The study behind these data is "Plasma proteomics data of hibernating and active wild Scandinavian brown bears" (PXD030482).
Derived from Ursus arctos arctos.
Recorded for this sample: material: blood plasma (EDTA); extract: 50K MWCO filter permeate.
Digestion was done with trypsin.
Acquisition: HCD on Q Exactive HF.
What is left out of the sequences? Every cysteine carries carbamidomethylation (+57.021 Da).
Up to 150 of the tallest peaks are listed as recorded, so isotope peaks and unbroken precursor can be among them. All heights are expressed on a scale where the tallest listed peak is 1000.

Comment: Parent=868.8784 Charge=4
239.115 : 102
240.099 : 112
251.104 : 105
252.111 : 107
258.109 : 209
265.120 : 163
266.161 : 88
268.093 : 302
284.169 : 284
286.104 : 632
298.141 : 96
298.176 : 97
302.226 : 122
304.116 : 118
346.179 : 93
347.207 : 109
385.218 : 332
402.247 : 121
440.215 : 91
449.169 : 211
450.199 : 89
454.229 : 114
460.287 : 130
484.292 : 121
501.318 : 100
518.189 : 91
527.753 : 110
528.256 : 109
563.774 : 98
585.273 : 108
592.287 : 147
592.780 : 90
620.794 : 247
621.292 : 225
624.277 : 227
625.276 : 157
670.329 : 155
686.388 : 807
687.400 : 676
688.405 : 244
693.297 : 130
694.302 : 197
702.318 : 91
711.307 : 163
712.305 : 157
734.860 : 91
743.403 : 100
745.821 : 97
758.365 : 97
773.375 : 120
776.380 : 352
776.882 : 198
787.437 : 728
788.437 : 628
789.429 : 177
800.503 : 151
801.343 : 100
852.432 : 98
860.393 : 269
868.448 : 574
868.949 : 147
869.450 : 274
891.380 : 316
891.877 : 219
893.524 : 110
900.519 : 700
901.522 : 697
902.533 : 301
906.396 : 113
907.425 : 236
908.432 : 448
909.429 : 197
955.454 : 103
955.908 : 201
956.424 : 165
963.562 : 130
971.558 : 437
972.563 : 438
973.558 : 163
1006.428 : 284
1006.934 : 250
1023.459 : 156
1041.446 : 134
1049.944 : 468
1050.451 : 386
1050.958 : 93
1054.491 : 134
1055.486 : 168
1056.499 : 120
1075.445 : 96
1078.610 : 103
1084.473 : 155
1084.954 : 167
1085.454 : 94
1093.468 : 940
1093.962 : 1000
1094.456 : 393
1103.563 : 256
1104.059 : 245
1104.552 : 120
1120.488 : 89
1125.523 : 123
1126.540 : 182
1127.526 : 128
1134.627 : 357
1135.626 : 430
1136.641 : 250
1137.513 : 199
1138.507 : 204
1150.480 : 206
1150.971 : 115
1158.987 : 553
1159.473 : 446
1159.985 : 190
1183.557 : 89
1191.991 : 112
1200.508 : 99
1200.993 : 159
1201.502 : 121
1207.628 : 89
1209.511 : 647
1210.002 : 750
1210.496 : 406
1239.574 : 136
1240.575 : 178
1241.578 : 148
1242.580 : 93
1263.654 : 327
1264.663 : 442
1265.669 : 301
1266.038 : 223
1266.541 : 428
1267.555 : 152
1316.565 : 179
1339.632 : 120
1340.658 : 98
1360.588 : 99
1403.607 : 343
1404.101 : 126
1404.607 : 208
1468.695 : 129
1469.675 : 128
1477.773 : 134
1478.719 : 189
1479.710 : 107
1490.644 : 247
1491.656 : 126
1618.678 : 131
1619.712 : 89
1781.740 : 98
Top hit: DSTYSLSSTLTMSSTEYQSHENYSCEVTHK
Match confidence: almost certain
Modifications: only the fixed ones
Molecular formula: C144H218N38O58S2
Theoretical neutral mass: 3471.4719 Da
Precursor error: +3.6 ppm
Share of listed intensity explained: 42%
Bonds covered: 21 of 29
Observed mass: 3471.484 Da
Fragment annotation: 284.169 y(2), 385.218 y(3), 484.292 y(4), 773.375 y(6), 860.393 y(7), 1023.459 y(8), 1137.513 y(9), 1266.541 y(10), 1403.607 y(11), 702.318 y(11)++, 1490.644 y(12), 745.821 y(12)++, 1618.678 y(13), 1781.740 y(14), 891.380 y(14)++, 955.908 y(15)++, 1006.428 y(16)++, 1049.944 y(17)++, 1093.468 y(18)++, 1158.987 y(19)++, 1209.511 y(20)++, 1266.038 y(21)++, 1316.565 y(22)++, 304.116 b(3), 1055.486 b(10), 266.161 y(2)-H2O, 1120.488 y(9)-NH3, 693.297 y(11)-H2O++, 801.343 y(13)-NH3++, 1041.446 y(17)-NH3++, 1084.473 y(18)-H2O++, 1084.954 y(18)-NH3++, 1150.480 y(19)-NH3++, 1200.508 y(20)-H2O++, 1200.993 y(20)-NH3++, 286.104 b(3)-H2O, 449.169 b(4)-H2O, 1138.507 b(11)-H2O, 1159.473 b(21)-H2O++, 239.115 int TH, 251.104 int YS, 265.120 int TY, 346.179 int LTM, 891.877 y(14)++ M+1, 1006.934 y(16)++ M+1, 1050.451 y(17)++ M+1, 1050.958 y(17)++ M+2, 1085.454 y(18)-NH3++ M+1, 1093.962 y(18)++ M+1, 1094.456 y(18)++ M+2, 1201.502 y(20)-NH3++ M+1, 1210.002 y(20)++ M+1, 1210.496 y(20)++ M+2, 1267.555 y(10) M+1, 1404.607 y(11) M+1, 1491.656 y(12) M+1